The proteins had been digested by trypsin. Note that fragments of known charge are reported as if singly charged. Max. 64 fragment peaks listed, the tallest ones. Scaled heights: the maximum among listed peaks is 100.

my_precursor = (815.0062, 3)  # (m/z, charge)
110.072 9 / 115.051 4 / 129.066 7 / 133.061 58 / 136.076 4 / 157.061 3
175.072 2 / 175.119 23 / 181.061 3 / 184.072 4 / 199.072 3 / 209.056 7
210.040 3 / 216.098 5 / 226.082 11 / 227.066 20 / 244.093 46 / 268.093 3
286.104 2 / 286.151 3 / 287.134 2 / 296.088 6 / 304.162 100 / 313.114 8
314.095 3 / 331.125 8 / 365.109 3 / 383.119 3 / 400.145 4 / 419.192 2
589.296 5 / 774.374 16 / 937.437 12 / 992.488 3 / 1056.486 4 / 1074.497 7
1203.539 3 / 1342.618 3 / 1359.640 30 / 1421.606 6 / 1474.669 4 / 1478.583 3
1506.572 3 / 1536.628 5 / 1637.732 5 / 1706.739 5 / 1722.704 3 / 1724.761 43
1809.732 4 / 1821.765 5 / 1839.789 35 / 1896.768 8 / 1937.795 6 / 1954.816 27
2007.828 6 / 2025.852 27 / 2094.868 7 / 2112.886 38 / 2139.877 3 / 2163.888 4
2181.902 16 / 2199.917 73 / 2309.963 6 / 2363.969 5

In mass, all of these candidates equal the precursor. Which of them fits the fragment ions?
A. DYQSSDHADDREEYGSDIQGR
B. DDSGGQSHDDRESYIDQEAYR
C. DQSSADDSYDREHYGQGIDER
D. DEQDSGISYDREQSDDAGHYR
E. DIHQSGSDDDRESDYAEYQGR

Candidate C. b and y ions matched in the spectrum: 1 for A, 1 for B, 20 for C, 1 for D and 1 for E.

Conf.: 99%
What each peak is: 110.072: H immonium, 136.076: Y immonium, 157.061: internal SS-18, 175.072: internal SS, 175.119: y1, 216.098: a2, 226.082: b2-18, 227.066: b2-17, 244.093: b2, 286.151: y2-18, 287.134: y2-17, 304.162: y2, 313.114: b3-18, 314.095: b3-17, 331.125: b3, 400.145: b4-18, 419.192: y3, 589.296: y5, 774.374: y7, 937.437: y8, 1056.486: y9-18, 1074.497: y9, 1203.539: y10, 1342.618: y11-17, 1359.640: y11, 1474.669: y12, 1478.583: a13, 1506.572: b13, 1637.732: y13, 1706.739: y14-18, 1724.761: y14, 1821.765: y15-18, 1839.789: y15, 1937.795: y16-17, 1954.816: y16, 2025.852: y17, 2094.868: y18-18, 2112.886: y18, 2181.902: y19-18, 2199.917: y19, 2309.963: y20-18